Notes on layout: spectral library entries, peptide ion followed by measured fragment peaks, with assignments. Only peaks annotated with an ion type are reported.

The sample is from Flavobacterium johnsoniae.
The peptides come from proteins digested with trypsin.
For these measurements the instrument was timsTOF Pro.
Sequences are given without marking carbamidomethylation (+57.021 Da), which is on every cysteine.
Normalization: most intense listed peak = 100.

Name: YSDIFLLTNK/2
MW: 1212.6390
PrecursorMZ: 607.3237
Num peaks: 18
261.155 11 y2
348.122 12 b3-H2O
362.205 15 y3
366.130 19 b3
376.187 5 DIF internal
451.219 29 a4
457.280 9 y4-H2O
463.221 10 SDIF internal
475.290 26 y4
479.218 13 b4
487.330 8 IFLL internal
571.349 25 y5-NH3
588.370 50 y5
735.443 100 y6
848.525 19 y7
963.549 55 y8
1032.556 6 y9-H2O
1050.576 42 y9
Certainty: firm, 99%